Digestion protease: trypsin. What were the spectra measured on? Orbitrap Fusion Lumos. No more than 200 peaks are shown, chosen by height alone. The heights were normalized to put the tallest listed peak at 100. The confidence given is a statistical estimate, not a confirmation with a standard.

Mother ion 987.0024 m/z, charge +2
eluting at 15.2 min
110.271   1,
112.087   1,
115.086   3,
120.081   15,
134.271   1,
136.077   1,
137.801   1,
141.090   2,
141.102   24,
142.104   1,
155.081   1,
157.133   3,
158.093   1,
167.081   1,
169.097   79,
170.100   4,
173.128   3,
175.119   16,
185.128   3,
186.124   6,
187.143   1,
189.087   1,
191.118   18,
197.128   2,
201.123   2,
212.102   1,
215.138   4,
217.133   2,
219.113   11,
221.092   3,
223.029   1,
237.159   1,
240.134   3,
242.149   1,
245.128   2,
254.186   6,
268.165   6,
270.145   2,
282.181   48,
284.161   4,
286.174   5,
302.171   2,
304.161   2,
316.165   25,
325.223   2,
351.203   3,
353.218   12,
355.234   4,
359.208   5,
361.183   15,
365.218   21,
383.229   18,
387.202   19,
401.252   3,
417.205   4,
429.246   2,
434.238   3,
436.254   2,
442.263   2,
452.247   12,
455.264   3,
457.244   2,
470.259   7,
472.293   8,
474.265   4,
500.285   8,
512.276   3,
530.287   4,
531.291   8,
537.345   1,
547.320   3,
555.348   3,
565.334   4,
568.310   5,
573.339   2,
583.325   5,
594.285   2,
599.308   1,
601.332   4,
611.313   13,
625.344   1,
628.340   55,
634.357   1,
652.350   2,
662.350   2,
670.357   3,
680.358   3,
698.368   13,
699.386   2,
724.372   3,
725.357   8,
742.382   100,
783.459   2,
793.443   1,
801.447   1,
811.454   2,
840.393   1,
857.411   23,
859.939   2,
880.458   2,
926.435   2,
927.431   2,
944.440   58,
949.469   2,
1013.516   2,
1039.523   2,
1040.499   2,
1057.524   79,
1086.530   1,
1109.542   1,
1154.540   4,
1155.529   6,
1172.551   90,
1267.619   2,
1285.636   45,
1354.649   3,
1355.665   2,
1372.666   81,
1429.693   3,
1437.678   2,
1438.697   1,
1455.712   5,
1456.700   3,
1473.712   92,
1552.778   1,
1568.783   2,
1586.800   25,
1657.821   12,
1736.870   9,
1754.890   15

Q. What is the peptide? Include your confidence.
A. AFPALTSLDLSDNPGLGER - 0.99

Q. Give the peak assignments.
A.
175.119: y1
304.161: y2
361.183: y3
474.265: y4
531.291: y5
628.340: y6
742.382: y7
857.411: y8
944.440: y9
1057.524: y10
1172.551: y11
1285.636: y12
1372.666: y13
1473.712: y14
1586.800: y15
1657.821: y16
1754.890: y17
219.113: b2
316.165: b3
387.202: b4
500.285: b5
601.332: b6
801.447: b8
158.093: y1-17
457.244: y4-17
611.313: y6-17
724.372: y7-18
725.357: y7-17
926.435: y9-18
1039.523: y10-18
1040.499: y10-17
1154.540: y11-18
1155.529: y11-17
1267.619: y12-18
1354.649: y13-18
1455.712: y14-18
1568.783: y15-18
1736.870: y17-18
583.325: b6-18
670.357: b7-18
191.118: a2
359.208: a4
472.293: a5
573.339: a6
141.102: PA-28 internal
155.081: PG internal
157.133: AL-28 internal
169.097: PA internal
173.128: SL-28 internal
185.128: AL internal
187.143: LT-28 internal
189.087: TS internal
197.128: LT-18 internal
201.123: SL internal
212.102: NP internal
215.138: LT internal
217.133: FP-28 internal
245.128: FP internal
268.165: PGL internal
282.181: PAL internal
284.161: LTS-18 internal
286.174: ALT internal
302.171: LTS internal
383.229: PALT internal
429.246: FPAL internal
470.259: PALTS internal
112.087: Imm-R-17
120.081: Imm-F
142.104: PA-28 internal M+1
170.100: PA internal M+1

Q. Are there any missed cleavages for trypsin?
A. No missed sites.

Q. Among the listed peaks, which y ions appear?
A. y1, y2, y3, y4, y5, y6, y7, y8, y9, y10, y11, y12, y13, y14, y15, y16 and y17.